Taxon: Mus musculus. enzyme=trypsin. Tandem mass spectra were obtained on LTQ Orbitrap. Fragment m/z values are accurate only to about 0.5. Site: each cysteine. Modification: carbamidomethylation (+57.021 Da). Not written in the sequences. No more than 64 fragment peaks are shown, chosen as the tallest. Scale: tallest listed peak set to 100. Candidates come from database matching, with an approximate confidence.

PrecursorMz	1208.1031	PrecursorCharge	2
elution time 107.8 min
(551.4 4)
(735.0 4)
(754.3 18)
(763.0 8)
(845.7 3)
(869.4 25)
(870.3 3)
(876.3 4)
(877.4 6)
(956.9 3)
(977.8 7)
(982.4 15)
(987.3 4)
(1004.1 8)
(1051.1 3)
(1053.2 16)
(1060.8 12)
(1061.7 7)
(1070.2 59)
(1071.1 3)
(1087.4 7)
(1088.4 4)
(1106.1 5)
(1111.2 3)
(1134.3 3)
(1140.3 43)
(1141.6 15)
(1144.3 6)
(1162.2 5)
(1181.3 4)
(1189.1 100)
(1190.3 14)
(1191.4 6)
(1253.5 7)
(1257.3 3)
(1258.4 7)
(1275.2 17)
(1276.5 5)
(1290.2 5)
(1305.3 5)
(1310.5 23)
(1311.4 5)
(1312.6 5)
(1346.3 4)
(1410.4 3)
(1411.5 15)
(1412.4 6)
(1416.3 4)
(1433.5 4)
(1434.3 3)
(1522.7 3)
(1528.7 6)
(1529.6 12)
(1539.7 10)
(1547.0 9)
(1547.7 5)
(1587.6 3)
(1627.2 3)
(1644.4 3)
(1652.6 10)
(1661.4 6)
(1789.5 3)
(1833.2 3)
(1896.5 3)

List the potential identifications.
IYPEEMIQTGISAIDGMNSIAR(+6) (prob. 0.99)

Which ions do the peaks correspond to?
mz,ion
1070.2,y20^2+
1140.3,y11
869.4,y8
1310.5,y13
754.3,y7
1275.2,b11
1053.2,y10
1411.5,y14
982.4,y9
1529.6,b14-NH3
1060.8,y20-H2O^2+
1652.6,y16
1539.7,y15
1004.1,b8
763.0,b6
1087.4,b9-H2O
1258.4,b11-NH3
1253.5,y12
1661.4,b15
1528.7,b14-H2O
1412.4,y14 13C
1144.3,b10-H2O
1162.2,b10
1311.4,y13 13C
876.3,b7
987.3,b8-NH3
735.0,a6
1433.5,b13
1257.3,b11-H2O
956.9,y18^2+
870.3,y8 13C
1644.4,b15-NH3
1134.3,a10

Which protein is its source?
V-type proton ATPase subunit B, brain isoform (Atp6v1b2, P62814), residues 164 to 185.